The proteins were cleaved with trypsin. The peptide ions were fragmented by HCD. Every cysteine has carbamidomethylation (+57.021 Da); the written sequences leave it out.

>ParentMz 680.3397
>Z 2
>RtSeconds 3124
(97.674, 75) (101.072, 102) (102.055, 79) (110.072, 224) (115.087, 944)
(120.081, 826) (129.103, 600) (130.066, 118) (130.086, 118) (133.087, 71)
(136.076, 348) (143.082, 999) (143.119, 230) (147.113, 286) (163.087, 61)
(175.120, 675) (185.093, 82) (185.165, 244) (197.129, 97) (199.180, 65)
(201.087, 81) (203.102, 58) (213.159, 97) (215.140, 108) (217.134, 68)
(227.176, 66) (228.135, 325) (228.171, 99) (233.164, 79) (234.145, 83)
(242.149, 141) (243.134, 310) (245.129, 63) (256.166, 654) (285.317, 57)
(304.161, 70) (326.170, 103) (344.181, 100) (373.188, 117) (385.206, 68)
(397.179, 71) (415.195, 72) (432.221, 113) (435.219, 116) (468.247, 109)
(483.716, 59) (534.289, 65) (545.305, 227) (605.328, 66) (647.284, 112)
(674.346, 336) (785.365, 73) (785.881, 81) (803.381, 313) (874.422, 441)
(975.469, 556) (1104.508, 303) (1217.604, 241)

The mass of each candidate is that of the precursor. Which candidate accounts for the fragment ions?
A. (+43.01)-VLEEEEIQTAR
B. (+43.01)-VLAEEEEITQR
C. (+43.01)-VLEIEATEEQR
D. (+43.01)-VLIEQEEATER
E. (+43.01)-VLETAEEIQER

E, sequence (+43.01)-VLETAEEIQER.

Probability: 99%
Fragment ions:
imm(Q)	101.07
imm(E)	102.06
a1	115.09
b1	143.08
y1	175.12
int AE	201.09
int LE-CO	215.14
a2	228.17
int IQ	242.15
int LE	243.13
b2	256.17
y2	304.16
int LET-H2O	326.17
int LET	344.18
b3	385.21
y3-NH3	415.20
y3	432.22
b4-H2O	468.25
y4	545.31
y5	674.35
y6-H2O	785.37
y6	803.38
y7	874.42
y8	975.47
y9	1104.51
y10	1217.60